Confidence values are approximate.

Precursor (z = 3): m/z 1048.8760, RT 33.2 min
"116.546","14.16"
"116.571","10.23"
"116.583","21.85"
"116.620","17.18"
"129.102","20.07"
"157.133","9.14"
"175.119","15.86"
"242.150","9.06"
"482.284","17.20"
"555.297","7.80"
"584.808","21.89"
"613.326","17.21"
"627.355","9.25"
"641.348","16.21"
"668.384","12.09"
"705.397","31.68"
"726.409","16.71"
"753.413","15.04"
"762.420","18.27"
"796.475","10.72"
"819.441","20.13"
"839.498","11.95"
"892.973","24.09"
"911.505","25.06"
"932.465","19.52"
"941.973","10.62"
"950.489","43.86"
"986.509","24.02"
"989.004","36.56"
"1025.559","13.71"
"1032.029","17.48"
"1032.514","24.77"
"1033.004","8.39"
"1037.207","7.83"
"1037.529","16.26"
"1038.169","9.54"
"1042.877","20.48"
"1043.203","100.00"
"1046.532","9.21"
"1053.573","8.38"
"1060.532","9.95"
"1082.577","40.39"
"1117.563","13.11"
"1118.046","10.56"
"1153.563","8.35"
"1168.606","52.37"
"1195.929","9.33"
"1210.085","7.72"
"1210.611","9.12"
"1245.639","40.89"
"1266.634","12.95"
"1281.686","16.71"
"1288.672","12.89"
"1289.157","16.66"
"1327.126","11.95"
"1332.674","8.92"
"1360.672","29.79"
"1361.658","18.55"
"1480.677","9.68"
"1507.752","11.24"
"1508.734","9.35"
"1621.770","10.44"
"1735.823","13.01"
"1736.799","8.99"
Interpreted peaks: 175.119 -> y1, 482.284 -> y4, 613.326 -> y5, 726.409 -> y6, 839.498 -> y7, 1025.559 -> y9, 1082.577 -> y10, 1245.639 -> y11, 1360.672 -> y12, 1507.752 -> y13, 1621.770 -> y14, 1735.823 -> y15, 932.465 -> y16^2, 989.004 -> y17^2, 1046.532 -> y18^2, 1117.563 -> y20^2, 555.297 -> b5, 668.384 -> b6, 796.475 -> b7, 911.505 -> b8, 1053.573 -> b10, 1168.606 -> b11, 584.808 -> b11^2, 1281.686 -> b12, 641.348 -> b12^2, 705.397 -> b13^2, 762.420 -> b14^2, 819.441 -> b15^2, 892.973 -> b16^2, 950.489 -> b17^2, 1032.029 -> b18^2, 1060.532 -> b19^2, 1153.563 -> b21^2, 1266.634 -> b23^2, 753.413 -> b14-H2O^2, 941.973 -> b17-NH3^2, 1042.877 -> precursor-H2O^3, 1043.203 -> precursor-NH3^3
Proposed peptide: RGQVNLKDAADIKNNFDYGGEILMGHLR
Estimated confidence: 99%
PTMs: none
Formula: C136H218N42O42S
Calculated mass: 3143.5935 Da
Share of listed intensity explained: 71%
Cleavages seen: 19 of 27
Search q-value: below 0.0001
From protein: Glutamine amidotransferase class-II (Amuc_0458, B2UNI4)
Location: 96-123
Organism: Akkermansia muciniphila

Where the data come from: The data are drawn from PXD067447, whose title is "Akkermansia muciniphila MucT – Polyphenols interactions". The sample comes from Akkermansia muciniphila ATCC BAA-835. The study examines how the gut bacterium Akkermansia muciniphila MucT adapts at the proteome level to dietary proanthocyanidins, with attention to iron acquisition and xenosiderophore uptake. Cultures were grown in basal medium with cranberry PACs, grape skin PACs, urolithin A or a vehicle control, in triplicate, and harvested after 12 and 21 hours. Sample details: strain: MucT (ATCC BAA-835); material: cells; medium: basal medium; treatment: vehicle control; time: 21 h. enzyme=trypsin. The spectra come from Orbitrap Exploris 480, and fragmentation was by HCD.